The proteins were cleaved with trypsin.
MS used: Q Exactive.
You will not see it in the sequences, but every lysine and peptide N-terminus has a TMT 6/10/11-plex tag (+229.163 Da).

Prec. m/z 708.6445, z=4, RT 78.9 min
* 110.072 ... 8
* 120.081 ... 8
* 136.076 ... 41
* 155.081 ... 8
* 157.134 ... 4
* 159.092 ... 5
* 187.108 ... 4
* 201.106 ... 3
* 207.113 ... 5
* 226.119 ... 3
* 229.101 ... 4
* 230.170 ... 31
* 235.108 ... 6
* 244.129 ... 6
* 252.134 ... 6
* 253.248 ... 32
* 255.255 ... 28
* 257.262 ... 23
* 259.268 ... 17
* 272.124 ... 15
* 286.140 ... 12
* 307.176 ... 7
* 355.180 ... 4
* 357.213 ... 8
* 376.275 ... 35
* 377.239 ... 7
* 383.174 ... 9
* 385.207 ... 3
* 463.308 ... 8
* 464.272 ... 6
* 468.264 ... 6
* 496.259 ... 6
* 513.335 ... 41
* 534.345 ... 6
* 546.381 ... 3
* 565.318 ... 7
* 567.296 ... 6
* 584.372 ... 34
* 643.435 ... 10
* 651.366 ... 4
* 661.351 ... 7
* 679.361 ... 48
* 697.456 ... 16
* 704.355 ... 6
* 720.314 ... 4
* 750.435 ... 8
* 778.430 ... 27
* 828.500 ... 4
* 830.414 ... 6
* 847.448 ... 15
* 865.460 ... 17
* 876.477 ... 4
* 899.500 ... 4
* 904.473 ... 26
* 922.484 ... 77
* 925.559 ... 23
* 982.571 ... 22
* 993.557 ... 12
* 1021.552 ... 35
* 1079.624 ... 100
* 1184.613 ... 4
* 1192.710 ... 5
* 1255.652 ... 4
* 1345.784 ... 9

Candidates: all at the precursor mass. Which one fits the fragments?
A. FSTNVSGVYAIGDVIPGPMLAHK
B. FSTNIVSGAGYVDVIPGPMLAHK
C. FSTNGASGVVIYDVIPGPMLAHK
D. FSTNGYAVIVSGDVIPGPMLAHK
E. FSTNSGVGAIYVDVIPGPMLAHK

It's A: FSTNVSGVYAIGDVIPGPMLAHK. b and y ions with a match: 18 for A, 13 for B, 13 for C, 13 for D and 14 for E.

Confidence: 99%
Identified fragments: immonium H (110.07) | immonium F (120.08) | immonium Y (136.08) | internal-PG (155.08) | internal-VS (187.11) | internal-PM-28 (201.11) | internal-YA-28 (207.11) | internal-VSG-18 (226.12) | internal-PM (229.10) | intact tag (230.17) | internal-YA (235.11) | internal-VSG (244.13) | internal-PGP (252.13) | internal-GDV (272.12) | internal-IGD (286.14) | y1 (376.28) | b1 (377.24) | internal-PGPM (383.17) | internal-IGDV (385.21) | b2 (464.27) | internal-PGPML (496.26) | y2 (513.34) | b3 (565.32) | internal-PGPMLA (567.30) | y3 (584.37) | a4 (651.37) | b4-18 (661.35) | b4 (679.36) | y4 (697.46) | a5 (750.44) | b5 (778.43) | y5 (828.50) | b6-18 (847.45) | b6 (865.46) | b7-18 (904.47) | b7 (922.48) | y7 (982.57) | a8 (993.56) | b8 (1021.55) | y8 (1079.62) | b9 (1184.61) | y9 (1192.71) | b10 (1255.65)